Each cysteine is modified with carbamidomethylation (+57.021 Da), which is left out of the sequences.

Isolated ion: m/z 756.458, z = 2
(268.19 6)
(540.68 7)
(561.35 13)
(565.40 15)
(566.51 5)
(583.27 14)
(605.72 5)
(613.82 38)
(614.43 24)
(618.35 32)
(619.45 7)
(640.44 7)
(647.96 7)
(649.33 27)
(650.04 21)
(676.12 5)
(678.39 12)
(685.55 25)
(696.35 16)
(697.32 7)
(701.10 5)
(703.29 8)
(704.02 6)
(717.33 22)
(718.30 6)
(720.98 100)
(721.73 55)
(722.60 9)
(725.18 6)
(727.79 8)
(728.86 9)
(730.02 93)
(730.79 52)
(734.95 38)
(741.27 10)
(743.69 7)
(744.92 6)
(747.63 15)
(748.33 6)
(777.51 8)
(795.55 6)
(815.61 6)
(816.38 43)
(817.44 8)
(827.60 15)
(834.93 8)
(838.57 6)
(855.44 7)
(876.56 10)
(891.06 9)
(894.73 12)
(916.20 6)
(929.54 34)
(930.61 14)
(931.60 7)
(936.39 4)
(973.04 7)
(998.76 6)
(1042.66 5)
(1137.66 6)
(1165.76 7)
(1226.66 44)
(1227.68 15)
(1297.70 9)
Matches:
1) ITAPSLIVVGDVVTK (99%)
PTMs: none
Chemical formula: C69H122N16O21
Monoisotopic mass: 1510.8970 Da
Neutral mass: 1510.901 Da
Order taken from the database: I1-T2, P4-S5, D11-V12, V13-K15
Matched peaks: b3-H2O+ at 268.19, y5+ at 561.35, y11++ or b6-H2O+ at 565.40, b6+ at 583.27, y12++ at 613.82, y6+ at 618.35, y6+ isotope at 619.45, y13++ at 649.33, b7-H2O+ at 678.39, b7+ at 696.35, b7+ isotope at 697.32, y7+ at 717.33, y7+ isotope at 718.30, precursor-H2O++ at 747.63, b8-H2O+ at 777.51, b8+ at 795.55, y8+ at 816.38, y8+ isotope at 817.44, b9-H2O+ at 876.56, y9+ at 929.54, y9+ isotope at 930.61, y10+ at 1042.66, a12+ at 1137.66, b12+ at 1165.76, y12+ at 1226.66, y12+ isotope at 1227.68, y13+ at 1297.70

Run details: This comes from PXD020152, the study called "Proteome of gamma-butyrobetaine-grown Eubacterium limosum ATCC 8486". Species: Eubacterium limosum. Recorded for this sample: strain: ATCC 8486; genome: CP019962.1; material: cells; treatment: gamma-butyrobetaine as growth substrate; dose: 50 mM; medium: defined anaerobic low salt medium. Cleaved with trypsin. Spectrometer: Orbitrap Fusion. Fragments were measured at unit resolution, so match them within 0.5 m/z.